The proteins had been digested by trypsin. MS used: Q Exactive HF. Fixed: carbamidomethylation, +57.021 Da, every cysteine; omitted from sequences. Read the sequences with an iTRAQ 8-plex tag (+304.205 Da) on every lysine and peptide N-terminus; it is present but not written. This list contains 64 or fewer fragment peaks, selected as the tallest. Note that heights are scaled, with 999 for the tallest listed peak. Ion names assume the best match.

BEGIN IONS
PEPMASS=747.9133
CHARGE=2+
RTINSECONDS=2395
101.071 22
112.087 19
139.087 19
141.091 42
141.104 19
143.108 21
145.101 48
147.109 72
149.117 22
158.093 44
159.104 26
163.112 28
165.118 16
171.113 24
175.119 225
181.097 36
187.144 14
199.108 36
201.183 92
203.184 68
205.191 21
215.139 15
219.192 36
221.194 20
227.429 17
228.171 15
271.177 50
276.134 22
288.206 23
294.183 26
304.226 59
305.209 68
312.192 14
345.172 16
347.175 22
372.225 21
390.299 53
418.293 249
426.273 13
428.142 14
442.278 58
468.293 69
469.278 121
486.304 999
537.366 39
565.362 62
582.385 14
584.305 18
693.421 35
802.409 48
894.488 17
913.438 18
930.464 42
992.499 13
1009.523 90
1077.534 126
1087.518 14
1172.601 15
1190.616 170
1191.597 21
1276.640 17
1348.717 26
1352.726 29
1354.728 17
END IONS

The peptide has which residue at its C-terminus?
Arginine, symbol R.

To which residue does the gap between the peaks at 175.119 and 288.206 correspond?
Difference 113.087, in line with leucine or isoleucine (L/I) (residue mass 113.084).

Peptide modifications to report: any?
No, none to report.

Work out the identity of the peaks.
175.12 -> y1 +R; 288.21 -> y2 +L; 486.30 -> y4 +PT; 802.41 -> y7 +SND; 930.46 -> y8 +Q; 1077.53 -> y9 +F; 418.29 -> b1 +L; 565.36 -> b2 +F; 693.42 -> b3 +Q; 894.49 -> b5 +SN; 1009.52 -> b6 +D; 158.09 -> y1-NH3; 271.18 -> y2-NH3; 372.23 -> y3-NH3; 468.29 -> y4-H2O; 469.28 -> y4-NH3; 584.31 -> y5-NH3; 913.44 -> y8-NH3; 992.50 -> b6-NH3; 1190.62 -> b8-NH3; 390.30 -> a1; 537.37 -> a2; 171.11 -> internal PT-CO; 181.10 -> internal PT-H2O; 187.14 -> internal TL-CO; 199.11 -> internal PT; 215.14 -> internal TL; 276.13 -> internal FQ; 294.18 -> internal PTL-H2O; 312.19 -> internal PTL; 101.07 -> imm Q; 112.09 -> imm R-NH3

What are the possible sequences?
LFQSNDPTLR (0.99)

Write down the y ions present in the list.
y1, y2, y4, y7, y8 and y9.

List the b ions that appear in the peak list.
b1, b2, b3, b5 and b6.

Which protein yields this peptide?
Coatomer subunit gamma (COPG1, A0A452E6C8), residues 76 to 85 (other genes whose proteins hold it: 1).

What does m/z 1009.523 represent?
m/z 1009.523 is identified as b6, representing the first 6 residues (LFQSND), charge 1+.